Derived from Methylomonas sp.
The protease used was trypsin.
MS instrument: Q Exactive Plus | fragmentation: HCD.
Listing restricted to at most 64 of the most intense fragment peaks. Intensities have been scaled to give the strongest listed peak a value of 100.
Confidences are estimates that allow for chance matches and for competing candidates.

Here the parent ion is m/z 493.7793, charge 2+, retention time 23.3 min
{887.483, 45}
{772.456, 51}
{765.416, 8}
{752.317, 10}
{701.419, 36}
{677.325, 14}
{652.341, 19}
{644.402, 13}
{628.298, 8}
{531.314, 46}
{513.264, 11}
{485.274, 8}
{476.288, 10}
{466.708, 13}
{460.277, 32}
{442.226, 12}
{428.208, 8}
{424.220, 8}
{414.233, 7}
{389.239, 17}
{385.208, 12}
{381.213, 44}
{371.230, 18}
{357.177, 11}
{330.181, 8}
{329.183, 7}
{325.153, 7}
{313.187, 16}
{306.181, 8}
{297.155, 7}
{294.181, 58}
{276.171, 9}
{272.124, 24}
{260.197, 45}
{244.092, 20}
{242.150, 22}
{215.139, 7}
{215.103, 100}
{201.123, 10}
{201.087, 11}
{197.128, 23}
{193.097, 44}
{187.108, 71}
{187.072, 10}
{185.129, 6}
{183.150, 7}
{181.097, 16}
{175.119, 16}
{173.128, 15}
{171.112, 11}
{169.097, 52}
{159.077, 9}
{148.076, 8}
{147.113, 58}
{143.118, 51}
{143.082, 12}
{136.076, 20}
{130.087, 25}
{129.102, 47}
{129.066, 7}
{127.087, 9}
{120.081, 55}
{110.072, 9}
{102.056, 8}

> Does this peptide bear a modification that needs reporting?
No, none.

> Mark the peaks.
102.06 (imm E) | 129.07 (internal-AG) | 129.10 (y1-18) | 130.09 (y1-17) | 143.08 (internal-AA) | 143.12 (internal-GL-28) | 147.11 (y1) | 159.08 (internal-DA-28) | 171.11 (internal-GL) | 185.13 (internal-LA) | 187.07 (internal-DA) | 187.11 (a2) | 201.09 (internal-AE) | 215.10 (b2) | 242.15 (internal-AGL) | 244.09 (internal-DAG) | 260.20 (y2) | 272.12 (internal-AAE) | 313.19 (internal-AGLA) | 325.15 (b4-18) | 357.18 (internal-DAGL) | 371.23 (y3-18) | 385.21 (internal-LAAE) | 389.24 (y3) | 460.28 (y4) | 531.31 (y5) | 644.40 (y6) | 701.42 (y7) | 772.46 (y8) | 887.48 (y9)

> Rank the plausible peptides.
VDAGLAAELK [0.99]

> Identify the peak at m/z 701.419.
The ion at m/z 701.419 is y7, corresponding to the last 7 residues (GLAAELK), charge 1+.

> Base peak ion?
m/z 215.103 represents b2, namely the first 2 residues (VD), charge 1+.